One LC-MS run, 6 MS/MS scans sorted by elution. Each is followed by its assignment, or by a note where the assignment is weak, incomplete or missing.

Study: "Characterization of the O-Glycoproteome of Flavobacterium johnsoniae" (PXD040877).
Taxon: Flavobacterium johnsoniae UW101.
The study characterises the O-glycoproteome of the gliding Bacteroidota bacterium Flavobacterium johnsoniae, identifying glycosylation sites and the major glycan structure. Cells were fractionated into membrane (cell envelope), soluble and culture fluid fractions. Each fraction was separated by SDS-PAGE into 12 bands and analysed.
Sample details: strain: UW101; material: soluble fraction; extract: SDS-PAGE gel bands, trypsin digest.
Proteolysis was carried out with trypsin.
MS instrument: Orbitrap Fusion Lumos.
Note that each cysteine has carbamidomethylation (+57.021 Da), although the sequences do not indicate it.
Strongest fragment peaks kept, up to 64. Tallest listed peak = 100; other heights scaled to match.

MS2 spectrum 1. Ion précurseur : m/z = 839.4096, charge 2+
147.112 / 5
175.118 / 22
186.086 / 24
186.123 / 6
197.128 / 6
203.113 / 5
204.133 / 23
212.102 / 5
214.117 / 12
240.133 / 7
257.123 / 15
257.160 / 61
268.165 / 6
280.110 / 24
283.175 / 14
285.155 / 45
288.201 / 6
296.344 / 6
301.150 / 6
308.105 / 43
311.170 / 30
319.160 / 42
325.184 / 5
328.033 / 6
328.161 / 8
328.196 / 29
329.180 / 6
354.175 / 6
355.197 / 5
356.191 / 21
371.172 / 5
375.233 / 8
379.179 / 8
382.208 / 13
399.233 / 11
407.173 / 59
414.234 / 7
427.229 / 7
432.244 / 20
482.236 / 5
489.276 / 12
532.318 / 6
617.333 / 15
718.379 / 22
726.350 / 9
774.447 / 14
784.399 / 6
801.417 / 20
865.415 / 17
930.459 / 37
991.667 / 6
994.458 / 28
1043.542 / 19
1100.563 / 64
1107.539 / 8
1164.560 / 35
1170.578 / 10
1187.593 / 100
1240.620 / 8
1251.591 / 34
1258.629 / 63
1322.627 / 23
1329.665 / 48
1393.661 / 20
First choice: AGGVAASGLEM[+15.9949]TQNSIR [99%]
Measured neutral mass: 1676.805 Da
Annotation:
147.112 / 5 (unknown)
175.118 / 22 (y(1))
186.086 / 24 (b(3))
186.123 / 6 (unknown)
197.128 / 6 (unknown)
203.113 / 5 (unknown)
204.133 / 23 (unknown)
212.102 / 5 (unknown)
214.117 / 12 (internal-GGV)
240.133 / 7 (unknown)
257.123 / 15 (unknown)
257.160 / 61 (a(4))
268.165 / 6 (unknown)
280.110 / 24 (unknown)
283.175 / 14 (unknown)
285.155 / 45 (b(4))
288.201 / 6 (y(2))
296.344 / 6 (unknown)
301.150 / 6 (unknown)
308.105 / 43 (unknown)
311.170 / 30 (unknown)
319.160 / 42 (unknown)
325.184 / 5 (unknown)
328.033 / 6 (unknown)
328.161 / 8 (unknown)
328.196 / 29 (a(5))
329.180 / 6 (internal-VAAS)
354.175 / 6 (unknown)
355.197 / 5 (unknown)
356.191 / 21 (b(5))
371.172 / 5 (unknown)
375.233 / 8 (y(3))
379.179 / 8 (unknown)
382.208 / 13 (unknown)
399.233 / 11 (a(6))
407.173 / 59 (unknown)
414.234 / 7 (unknown)
427.229 / 7 (b(6))
432.244 / 20 (unknown)
482.236 / 5 (unknown)
489.276 / 12 (y(4))
532.318 / 6 (unknown)
617.333 / 15 (y(5))
718.379 / 22 (y(6))
726.350 / 9 (unknown)
774.447 / 14 (unknown)
784.399 / 6 (unknown)
801.417 / 20 (y(7)-CH4SO)
865.415 / 17 (y(7))
930.459 / 37 (y(8)-CH4SO)
991.667 / 6 (unknown)
994.458 / 28 (y(8))
1043.542 / 19 (y(9)-CH4SO)
1100.563 / 64 (y(10)-CH4SO)
1107.539 / 8 (y(9))
1164.560 / 35 (y(10))
1170.578 / 10 (unknown)
1187.593 / 100 (y(11)-CH4SO)
1240.620 / 8 (unknown)
1251.591 / 34 (y(11))
1258.629 / 63 (y(12)-CH4SO)
1322.627 / 23 (y(12))
1329.665 / 48 (y(13)-CH4SO)
1393.661 / 20 (y(13))

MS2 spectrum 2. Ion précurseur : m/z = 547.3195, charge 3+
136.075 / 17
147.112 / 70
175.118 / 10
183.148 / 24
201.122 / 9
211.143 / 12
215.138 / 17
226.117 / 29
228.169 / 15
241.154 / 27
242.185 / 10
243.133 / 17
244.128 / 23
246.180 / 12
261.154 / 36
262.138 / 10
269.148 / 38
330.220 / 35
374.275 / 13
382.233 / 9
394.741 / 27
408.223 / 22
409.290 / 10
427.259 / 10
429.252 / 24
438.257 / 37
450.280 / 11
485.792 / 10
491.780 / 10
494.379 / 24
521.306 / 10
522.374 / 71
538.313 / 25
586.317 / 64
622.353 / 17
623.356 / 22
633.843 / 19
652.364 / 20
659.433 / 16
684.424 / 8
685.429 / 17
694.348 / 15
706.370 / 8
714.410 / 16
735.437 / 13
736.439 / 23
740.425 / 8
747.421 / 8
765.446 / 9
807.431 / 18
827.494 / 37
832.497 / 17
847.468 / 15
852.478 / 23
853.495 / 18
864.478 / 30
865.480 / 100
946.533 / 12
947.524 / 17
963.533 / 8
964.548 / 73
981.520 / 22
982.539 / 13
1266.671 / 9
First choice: [+26.0157]-RLIIHESIYDKVK [70%]
Measured neutral mass: 1638.937 Da
Annotation:
136.075 / 17 (imm. Y)
147.112 / 70 (y(1))
175.118 / 10 (unknown)
183.148 / 24 (unknown)
201.122 / 9 (unknown)
211.143 / 12 (unknown)
215.138 / 17 (unknown)
226.117 / 29 (unknown)
228.169 / 15 (y(2)-H2O)
241.154 / 27 (unknown)
242.185 / 10 (unknown)
243.133 / 17 (unknown)
244.128 / 23 (unknown)
246.180 / 12 (y(2))
261.154 / 36 (unknown)
262.138 / 10 (unknown)
269.148 / 38 (unknown)
330.220 / 35 (b(5)++)
374.275 / 13 (y(3))
382.233 / 9 (unknown)
394.741 / 27 (b(6)++)
408.223 / 22 (unknown)
409.290 / 10 (b(3))
427.259 / 10 (unknown)
429.252 / 24 (b(7)-H2O++)
438.257 / 37 (b(7)++)
450.280 / 11 (unknown)
485.792 / 10 (b(8)-H2O++)
491.780 / 10 (unknown)
494.379 / 24 (a(4))
521.306 / 10 (unknown)
522.374 / 71 (b(4))
538.313 / 25 (unknown)
586.317 / 64 (unknown)
622.353 / 17 (unknown)
623.356 / 22 (unknown)
633.843 / 19 (b(10)++)
652.364 / 20 (y(5))
659.433 / 16 (b(5))
684.424 / 8 (unknown)
685.429 / 17 (unknown)
694.348 / 15 (unknown)
706.370 / 8 (unknown)
714.410 / 16 (unknown)
735.437 / 13 (unknown)
736.439 / 23 (unknown)
740.425 / 8 (unknown)
747.421 / 8 (b(12)++)
765.446 / 9 (y(6))
807.431 / 18 (unknown)
827.494 / 37 (unknown)
832.497 / 17 (unknown)
847.468 / 15 (unknown)
852.478 / 23 (y(7))
853.495 / 18 (unknown)
864.478 / 30 (unknown)
865.480 / 100 (unknown)
946.533 / 12 (unknown)
947.524 / 17 (unknown)
963.533 / 8 (unknown)
964.548 / 73 (unknown)
981.520 / 22 (y(8))
982.539 / 13 (unknown)
1266.671 / 9 (b(10))

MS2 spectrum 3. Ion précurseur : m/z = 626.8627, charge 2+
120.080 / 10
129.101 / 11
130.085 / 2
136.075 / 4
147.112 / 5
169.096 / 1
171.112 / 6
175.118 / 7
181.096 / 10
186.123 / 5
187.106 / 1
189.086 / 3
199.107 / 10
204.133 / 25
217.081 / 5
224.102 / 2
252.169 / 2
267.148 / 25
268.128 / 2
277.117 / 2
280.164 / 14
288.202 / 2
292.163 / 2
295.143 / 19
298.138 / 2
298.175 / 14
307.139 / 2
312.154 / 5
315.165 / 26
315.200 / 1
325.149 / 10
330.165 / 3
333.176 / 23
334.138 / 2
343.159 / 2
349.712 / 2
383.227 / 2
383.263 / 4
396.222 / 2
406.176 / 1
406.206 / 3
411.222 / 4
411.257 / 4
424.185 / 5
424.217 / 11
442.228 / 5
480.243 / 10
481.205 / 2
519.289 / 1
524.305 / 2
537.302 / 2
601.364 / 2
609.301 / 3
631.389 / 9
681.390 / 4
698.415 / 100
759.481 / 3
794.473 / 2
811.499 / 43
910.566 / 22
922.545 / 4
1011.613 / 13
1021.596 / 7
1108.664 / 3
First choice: GSPTVIPAE[+14.0157]VIR [85%]
Measured neutral mass: 1251.711 Da
Annotation:
120.080 / 10 (unknown)
129.101 / 11 (unknown)
130.085 / 2 (unknown)
136.075 / 4 (unknown)
147.112 / 5 (unknown)
169.096 / 1 (internal-PA)
171.112 / 6 (internal-PT-CO)
175.118 / 7 (y(1))
181.096 / 10 (internal-PT-H2O)
186.123 / 5 (unknown)
187.106 / 1 (unknown)
189.086 / 3 (unknown)
199.107 / 10 (internal-PT)
204.133 / 25 (unknown)
217.081 / 5 (unknown)
224.102 / 2 (b(3)-H2O)
252.169 / 2 (unknown)
267.148 / 25 (unknown)
268.128 / 2 (unknown)
277.117 / 2 (unknown)
280.164 / 14 (internal-PTV-H2O)
288.202 / 2 (y(2))
292.163 / 2 (unknown)
295.143 / 19 (unknown)
298.138 / 2 (unknown)
298.175 / 14 (internal-PTV)
307.139 / 2 (unknown)
312.154 / 5 (internal-PAE[+14.0157])
315.165 / 26 (a(4))
315.200 / 1 (unknown)
325.149 / 10 (b(4)-H2O)
330.165 / 3 (unknown)
333.176 / 23 (unknown)
334.138 / 2 (unknown)
343.159 / 2 (b(4))
349.712 / 2 (y(6)++)
383.227 / 2 (unknown)
383.263 / 4 (unknown)
396.222 / 2 (unknown)
406.176 / 1 (unknown)
406.206 / 3 (unknown)
411.222 / 4 (internal-PAE[+14.0157]V)
411.257 / 4 (internal-PTVI)
424.185 / 5 (unknown)
424.217 / 11 (b(5)-H2O)
442.228 / 5 (b(5))
480.243 / 10 (unknown)
481.205 / 2 (unknown)
519.289 / 1 (unknown)
524.305 / 2 (internal-PAE[+14.0157]VI)
537.302 / 2 (b(6)-H2O)
601.364 / 2 (y(5))
609.301 / 3 (unknown)
631.389 / 9 (unknown)
681.390 / 4 (y(6)-NH3)
698.415 / 100 (y(6))
759.481 / 3 (unknown)
794.473 / 2 (y(7)-NH3)
811.499 / 43 (y(7))
910.566 / 22 (y(8))
922.545 / 4 (unknown)
1011.613 / 13 (y(9))
1021.596 / 7 (unknown)
1108.664 / 3 (y(10))

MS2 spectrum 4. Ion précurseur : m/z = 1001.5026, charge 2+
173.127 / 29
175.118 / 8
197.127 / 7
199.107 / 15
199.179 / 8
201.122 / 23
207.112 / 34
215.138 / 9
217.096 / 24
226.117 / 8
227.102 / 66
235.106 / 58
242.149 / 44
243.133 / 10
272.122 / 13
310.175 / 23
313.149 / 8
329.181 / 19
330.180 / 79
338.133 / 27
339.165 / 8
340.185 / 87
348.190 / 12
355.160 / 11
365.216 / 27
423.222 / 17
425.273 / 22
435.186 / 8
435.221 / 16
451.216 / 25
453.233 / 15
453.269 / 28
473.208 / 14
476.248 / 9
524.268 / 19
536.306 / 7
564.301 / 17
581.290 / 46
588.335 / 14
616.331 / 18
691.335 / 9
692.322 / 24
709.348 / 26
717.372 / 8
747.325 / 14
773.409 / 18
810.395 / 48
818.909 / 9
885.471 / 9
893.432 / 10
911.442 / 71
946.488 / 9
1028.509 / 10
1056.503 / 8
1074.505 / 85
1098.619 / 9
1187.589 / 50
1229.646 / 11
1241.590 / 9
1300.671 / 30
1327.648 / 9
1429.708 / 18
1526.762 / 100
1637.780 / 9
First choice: FSIQPELLYTTQGAE[+14.0157]YK [90%]
Measured neutral mass: 2000.991 Da
Annotation:
173.127 / 29 (internal-SI-CO)
175.118 / 8 (unknown)
197.127 / 7 (unknown)
199.107 / 15 (internal-PE-CO)
199.179 / 8 (unknown)
201.122 / 23 (internal-SI)
207.112 / 34 (a(2))
215.138 / 9 (internal-EL-CO)
217.096 / 24 (b(2)-H2O)
226.117 / 8 (internal-QP)
227.102 / 66 (internal-PE)
235.106 / 58 (b(2))
242.149 / 44 (internal-IQ)
243.133 / 10 (internal-EL)
272.122 / 13 (internal-GAE[+14.0157])
310.175 / 23 (y(2))
313.149 / 8 (unknown)
329.181 / 19 (internal-SIQ)
330.180 / 79 (b(3)-H2O)
338.133 / 27 (unknown)
339.165 / 8 (unknown)
340.185 / 87 (internal-PEL)
348.190 / 12 (b(3))
355.160 / 11 (internal-QPE)
365.216 / 27 (unknown)
423.222 / 17 (unknown)
425.273 / 22 (unknown)
435.186 / 8 (internal-GAE[+14.0157]Y)
435.221 / 16 (y(3)-H2O)
451.216 / 25 (unknown)
453.233 / 15 (y(3))
453.269 / 28 (internal-PELL)
473.208 / 14 (unknown)
476.248 / 9 (b(4))
524.268 / 19 (y(4))
536.306 / 7 (unknown)
564.301 / 17 (unknown)
581.290 / 46 (y(5))
588.335 / 14 (unknown)
616.331 / 18 (internal-PELLY)
691.335 / 9 (y(6)-H2O)
692.322 / 24 (y(6)-NH3)
709.348 / 26 (y(6))
717.372 / 8 (unknown)
747.325 / 14 (unknown)
773.409 / 18 (unknown)
810.395 / 48 (y(7))
818.909 / 9 (y(14)-H2O++)
885.471 / 9 (unknown)
893.432 / 10 (y(8)-H2O)
911.442 / 71 (y(8))
946.488 / 9 (unknown)
1028.509 / 10 (unknown)
1056.503 / 8 (y(9)-H2O)
1074.505 / 85 (y(9))
1098.619 / 9 (unknown)
1187.589 / 50 (y(10))
1229.646 / 11 (unknown)
1241.590 / 9 (unknown)
1300.671 / 30 (y(11))
1327.648 / 9 (unknown)
1429.708 / 18 (y(12))
1526.762 / 100 (y(13))
1637.780 / 9 (unknown)

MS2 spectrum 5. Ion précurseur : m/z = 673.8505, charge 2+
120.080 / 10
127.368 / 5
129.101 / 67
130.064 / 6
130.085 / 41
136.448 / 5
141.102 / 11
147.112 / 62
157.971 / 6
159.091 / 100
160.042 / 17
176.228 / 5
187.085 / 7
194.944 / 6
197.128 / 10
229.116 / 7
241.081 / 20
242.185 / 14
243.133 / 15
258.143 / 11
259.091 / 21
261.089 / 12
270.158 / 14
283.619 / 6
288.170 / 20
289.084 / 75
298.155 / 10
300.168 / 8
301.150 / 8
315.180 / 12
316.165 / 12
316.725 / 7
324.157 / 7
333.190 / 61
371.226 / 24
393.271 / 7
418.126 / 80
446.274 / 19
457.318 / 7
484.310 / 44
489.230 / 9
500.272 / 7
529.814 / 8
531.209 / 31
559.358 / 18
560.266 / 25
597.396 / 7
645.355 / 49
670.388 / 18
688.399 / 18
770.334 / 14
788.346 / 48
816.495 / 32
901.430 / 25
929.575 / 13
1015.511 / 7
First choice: [+27.9949]-MEEIKEILWK [90%]
Measured neutral mass: 1345.686 Da
Annotation:
120.080 / 10 (unknown)
127.368 / 5 (unknown)
129.101 / 67 (y(1)-H2O)
130.064 / 6 (unknown)
130.085 / 41 (y(1)-NH3)
136.448 / 5 (unknown)
141.102 / 11 (unknown)
147.112 / 62 (y(1))
157.971 / 6 (unknown)
159.091 / 100 (imm. W)
160.042 / 17 (b(1))
176.228 / 5 (unknown)
187.085 / 7 (unknown)
194.944 / 6 (unknown)
197.128 / 10 (unknown)
229.116 / 7 (unknown)
241.081 / 20 (internal-EE-H2O)
242.185 / 14 (internal-IK)
243.133 / 15 (internal-EI)
258.143 / 11 (internal-KE)
259.091 / 21 (internal-EE)
261.089 / 12 (a(2))
270.158 / 14 (unknown)
283.619 / 6 (unknown)
288.170 / 20 (unknown)
289.084 / 75 (b(2))
298.155 / 10 (unknown)
300.168 / 8 (internal-LW)
301.150 / 8 (unknown)
315.180 / 12 (y(2)-H2O)
316.165 / 12 (y(2)-NH3)
316.725 / 7 (unknown)
324.157 / 7 (unknown)
333.190 / 61 (y(2))
371.226 / 24 (internal-EIK)
393.271 / 7 (unknown)
418.126 / 80 (b(3))
446.274 / 19 (y(3))
457.318 / 7 (unknown)
484.310 / 44 (internal-IKEI)
489.230 / 9 (unknown)
500.272 / 7 (internal-EEIK)
529.814 / 8 (y(8)++)
531.209 / 31 (b(4))
559.358 / 18 (y(4))
560.266 / 25 (unknown)
597.396 / 7 (unknown)
645.355 / 49 (unknown)
670.388 / 18 (y(5)-H2O)
688.399 / 18 (y(5))
770.334 / 14 (b(6)-H2O)
788.346 / 48 (b(6))
816.495 / 32 (y(6))
901.430 / 25 (b(7))
929.575 / 13 (y(7))
1015.511 / 7 (unknown)

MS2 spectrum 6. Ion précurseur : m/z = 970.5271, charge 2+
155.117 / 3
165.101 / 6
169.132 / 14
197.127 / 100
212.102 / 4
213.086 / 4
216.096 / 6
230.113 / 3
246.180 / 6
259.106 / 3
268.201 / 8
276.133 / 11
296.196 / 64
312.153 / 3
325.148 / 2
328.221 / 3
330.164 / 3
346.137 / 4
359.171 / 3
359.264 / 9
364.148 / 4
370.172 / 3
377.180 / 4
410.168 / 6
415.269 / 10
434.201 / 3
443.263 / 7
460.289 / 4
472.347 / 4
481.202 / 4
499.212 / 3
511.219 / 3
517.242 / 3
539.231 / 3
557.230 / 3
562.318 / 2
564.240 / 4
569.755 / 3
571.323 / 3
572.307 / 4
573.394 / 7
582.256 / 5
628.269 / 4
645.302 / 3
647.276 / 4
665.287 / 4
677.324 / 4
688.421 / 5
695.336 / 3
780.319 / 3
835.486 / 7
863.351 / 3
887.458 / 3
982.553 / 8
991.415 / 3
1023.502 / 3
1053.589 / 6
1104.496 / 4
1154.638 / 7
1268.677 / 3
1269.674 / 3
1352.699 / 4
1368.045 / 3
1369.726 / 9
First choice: [+26.0157]-LGVFQTNTAFFDTILVK [90%]
Measured neutral mass: 1939.040 Da
Annotation:
155.117 / 3 (unknown)
165.101 / 6 (unknown)
169.132 / 14 (a(2))
197.127 / 100 (b(2))
212.102 / 4 (internal-QT-H2O)
213.086 / 4 (unknown)
216.096 / 6 (internal-TN)
230.113 / 3 (internal-QT)
246.180 / 6 (y(2))
259.106 / 3 (unknown)
268.201 / 8 (a(3))
276.133 / 11 (internal-FQ)
296.196 / 64 (b(3))
312.153 / 3 (internal-DTI-H2O)
325.148 / 2 (unknown)
328.221 / 3 (internal-TIL)
330.164 / 3 (internal-DTI)
346.137 / 4 (internal-FDT-H2O)
359.171 / 3 (internal-FQT-H2O)
359.264 / 9 (y(3))
364.148 / 4 (internal-FDT)
370.172 / 3 (unknown)
377.180 / 4 (internal-FQT)
410.168 / 6 (internal-FFD)
415.269 / 10 (a(4))
434.201 / 3 (internal-NTAF)
443.263 / 7 (b(4))
460.289 / 4 (unknown)
472.347 / 4 (y(4))
481.202 / 4 (internal-AFFD)
499.212 / 3 (unknown)
511.219 / 3 (internal-FFDT)
517.242 / 3 (unknown)
539.231 / 3 (unknown)
557.230 / 3 (unknown)
562.318 / 2 (unknown)
564.240 / 4 (unknown)
569.755 / 3 (unknown)
571.323 / 3 (b(5))
572.307 / 4 (unknown)
573.394 / 7 (y(5))
582.256 / 5 (unknown)
628.269 / 4 (unknown)
645.302 / 3 (unknown)
647.276 / 4 (unknown)
665.287 / 4 (unknown)
677.324 / 4 (unknown)
688.421 / 5 (y(6))
695.336 / 3 (unknown)
780.319 / 3 (unknown)
835.486 / 7 (y(7))
863.351 / 3 (unknown)
887.458 / 3 (b(8))
982.553 / 8 (y(8))
991.415 / 3 (unknown)
1023.502 / 3 (unknown)
1053.589 / 6 (y(9))
1104.496 / 4 (unknown)
1154.638 / 7 (y(10))
1268.677 / 3 (y(11))
1269.674 / 3 (y(11) isotope)
1352.699 / 4 (y(12)-NH3)
1368.045 / 3 (unknown)
1369.726 / 9 (y(12))